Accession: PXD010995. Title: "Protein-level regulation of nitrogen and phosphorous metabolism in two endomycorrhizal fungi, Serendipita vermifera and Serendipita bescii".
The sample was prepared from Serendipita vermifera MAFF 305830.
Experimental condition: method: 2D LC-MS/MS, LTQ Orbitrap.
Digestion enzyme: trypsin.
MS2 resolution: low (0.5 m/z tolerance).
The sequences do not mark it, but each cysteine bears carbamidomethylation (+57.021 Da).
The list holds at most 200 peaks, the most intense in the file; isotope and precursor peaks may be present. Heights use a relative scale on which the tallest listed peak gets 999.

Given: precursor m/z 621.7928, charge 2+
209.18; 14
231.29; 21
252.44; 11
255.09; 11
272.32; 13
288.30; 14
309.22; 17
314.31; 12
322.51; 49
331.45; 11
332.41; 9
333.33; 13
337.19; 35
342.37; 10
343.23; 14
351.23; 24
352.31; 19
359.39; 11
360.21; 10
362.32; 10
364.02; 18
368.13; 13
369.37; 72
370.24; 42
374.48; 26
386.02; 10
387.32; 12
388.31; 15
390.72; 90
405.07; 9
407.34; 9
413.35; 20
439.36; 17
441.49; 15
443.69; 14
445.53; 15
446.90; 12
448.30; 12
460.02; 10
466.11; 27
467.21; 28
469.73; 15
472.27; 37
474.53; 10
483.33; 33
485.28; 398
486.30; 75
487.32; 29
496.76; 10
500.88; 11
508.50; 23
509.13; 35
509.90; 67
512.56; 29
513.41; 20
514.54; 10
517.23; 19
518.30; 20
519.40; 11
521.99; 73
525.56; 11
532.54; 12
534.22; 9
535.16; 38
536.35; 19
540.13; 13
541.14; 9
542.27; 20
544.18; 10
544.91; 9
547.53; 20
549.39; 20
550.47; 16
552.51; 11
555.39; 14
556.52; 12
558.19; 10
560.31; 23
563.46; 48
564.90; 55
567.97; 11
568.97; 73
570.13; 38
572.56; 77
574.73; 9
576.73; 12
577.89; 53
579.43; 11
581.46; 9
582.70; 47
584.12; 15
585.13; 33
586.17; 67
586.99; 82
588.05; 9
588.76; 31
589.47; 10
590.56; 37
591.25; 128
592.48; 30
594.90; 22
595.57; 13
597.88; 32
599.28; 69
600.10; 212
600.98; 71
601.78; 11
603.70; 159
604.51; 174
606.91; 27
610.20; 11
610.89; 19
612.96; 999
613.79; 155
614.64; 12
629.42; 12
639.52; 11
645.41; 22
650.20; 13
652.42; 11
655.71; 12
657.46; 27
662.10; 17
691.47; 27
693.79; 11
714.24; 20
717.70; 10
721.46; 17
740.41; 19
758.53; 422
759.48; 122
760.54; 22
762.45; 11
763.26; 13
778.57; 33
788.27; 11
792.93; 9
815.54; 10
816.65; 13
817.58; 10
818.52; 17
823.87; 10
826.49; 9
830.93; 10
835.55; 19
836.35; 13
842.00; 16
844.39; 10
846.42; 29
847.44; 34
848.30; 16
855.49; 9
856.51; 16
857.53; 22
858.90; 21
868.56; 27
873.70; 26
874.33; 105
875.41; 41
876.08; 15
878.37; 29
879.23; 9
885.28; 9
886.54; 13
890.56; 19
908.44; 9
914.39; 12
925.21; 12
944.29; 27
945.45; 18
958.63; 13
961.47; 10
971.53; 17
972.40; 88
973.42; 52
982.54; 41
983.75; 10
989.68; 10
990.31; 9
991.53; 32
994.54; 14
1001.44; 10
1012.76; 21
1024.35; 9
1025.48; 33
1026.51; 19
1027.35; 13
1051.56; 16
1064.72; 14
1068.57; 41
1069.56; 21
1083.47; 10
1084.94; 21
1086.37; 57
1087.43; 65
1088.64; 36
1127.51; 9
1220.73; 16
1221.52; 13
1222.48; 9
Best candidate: VTFDTSSNPPR, carrying a sodium ion in place of a proton (+21.982 Da) at an undetermined site
Estimated probability: 0.90
Close rivals: none in contention
Protein: GMC oxidoreductase (M408DRAFT_14623, A0A0C3BIX6)
Location: 277-287
Measured neutral mass: 1241.571 Da
What each peak is:
y3 +PPR 369.37
y4 +N 483.33
y6 +SS 657.46
y7 +T 758.53
b4 485.28
b5 +T 586.17
b8 +SSN 874.33
b10 +PP 1068.57
y9-17 1025.48
b4-18 467.21
precursor-18(2+) 612.96
b4 iso1 486.30
y7 iso1 759.48
b8 iso1 875.41
y9-17 iso1 1026.51
b10 iso1 1069.56